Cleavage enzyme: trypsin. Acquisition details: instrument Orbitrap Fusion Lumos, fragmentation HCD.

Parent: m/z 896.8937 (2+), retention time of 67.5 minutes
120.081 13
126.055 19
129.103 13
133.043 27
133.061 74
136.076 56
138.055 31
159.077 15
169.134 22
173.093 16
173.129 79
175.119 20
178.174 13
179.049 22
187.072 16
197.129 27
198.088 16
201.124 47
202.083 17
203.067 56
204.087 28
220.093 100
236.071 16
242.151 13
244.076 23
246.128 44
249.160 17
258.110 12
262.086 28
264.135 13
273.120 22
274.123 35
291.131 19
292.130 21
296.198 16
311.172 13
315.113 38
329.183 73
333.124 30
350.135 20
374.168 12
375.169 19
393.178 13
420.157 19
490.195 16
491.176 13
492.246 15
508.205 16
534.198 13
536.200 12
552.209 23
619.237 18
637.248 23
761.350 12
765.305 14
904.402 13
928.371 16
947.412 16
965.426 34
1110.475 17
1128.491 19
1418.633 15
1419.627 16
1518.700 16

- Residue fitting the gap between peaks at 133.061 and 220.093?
  Measured gap 87.032 versus residue mass 87.032: a match to serine (S).

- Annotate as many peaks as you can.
  220.093	y2+
173.129	a2+
133.061	y1+
329.183	b3+
136.076	imm. Y
203.067	y2-NH3+
201.124	b2+
246.128	int(IC[Carbamidomethyl]-CO)
315.113	int(C[Carbamidomethyl]TA-H2O)
274.123	int(IC[Carbamidomethyl])
965.426	b9+
333.124	int(C[Carbamidomethyl]TA)
262.086	int(C[Carbamidomethyl]T)
133.043	imm. C(cam)
552.209	y5+
244.076	int(C[Carbamidomethyl]T-H2O)
273.120	y3-H2O+
292.130	int(QY)
350.135	int(GEY)
375.169	int(IC[Carbamidomethyl]T)
420.157	int(C[Carbamidomethyl]TAS)
1128.491	b10+
291.131	y3+
1110.475	b10-H2O+
202.083	y2-H2O+
508.205	int(QYTD)
187.072	int(DA)
947.412	b9-H2O+
173.093	int(TA)
159.077	int(AS)
492.246	b4+
393.178	int(QYT)
264.135	int(QY-CO)
242.151	int(IQ)
534.198	y5-H2O+
311.172	b3-H2O+
374.168	y4-H2O+
761.350	b7-H2O+
258.110	int(AGE)

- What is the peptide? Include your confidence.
  SIQYTDAGEYIC[Carbamidomethyl]TASN - 99%

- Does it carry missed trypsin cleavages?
  Missed cleavages: none.